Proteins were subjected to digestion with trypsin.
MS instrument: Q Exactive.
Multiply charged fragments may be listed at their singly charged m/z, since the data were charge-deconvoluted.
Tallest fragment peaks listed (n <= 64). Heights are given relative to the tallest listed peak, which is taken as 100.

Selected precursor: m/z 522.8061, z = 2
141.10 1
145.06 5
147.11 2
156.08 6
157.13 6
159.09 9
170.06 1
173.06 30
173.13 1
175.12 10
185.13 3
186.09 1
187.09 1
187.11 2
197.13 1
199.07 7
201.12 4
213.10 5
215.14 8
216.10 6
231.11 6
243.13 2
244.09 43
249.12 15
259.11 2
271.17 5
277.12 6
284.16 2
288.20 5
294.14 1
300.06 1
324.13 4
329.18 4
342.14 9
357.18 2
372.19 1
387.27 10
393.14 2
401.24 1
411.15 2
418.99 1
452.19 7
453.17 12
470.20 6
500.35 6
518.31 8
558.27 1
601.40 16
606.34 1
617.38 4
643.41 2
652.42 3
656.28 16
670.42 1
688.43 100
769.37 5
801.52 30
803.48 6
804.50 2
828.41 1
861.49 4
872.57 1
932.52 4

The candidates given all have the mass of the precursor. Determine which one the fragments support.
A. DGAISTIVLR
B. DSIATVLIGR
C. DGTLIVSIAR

A. b and y ions matched in the spectrum: 10 for A, 1 for B and 3 for C.

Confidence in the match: almost certain, 99%
Peak identities: 175.12 -> y1, 288.20 -> y2, 387.27 -> y3, 500.35 -> y4, 601.40 -> y5, 688.43 -> y6, 801.52 -> y7, 173.06 -> b2, 244.09 -> b3, 357.18 -> b4, 271.17 -> y2-NH3, 670.42 -> y6-H2O, 145.06 -> a2, 216.10 -> a3, 329.18 -> a4, 157.13 -> internal AI-CO, 173.13 -> internal IS-CO, 185.13 -> internal AI, 197.13 -> internal TI-H2O, 201.12 -> internal IS, 215.14 -> internal TI, 401.24 -> internal STIV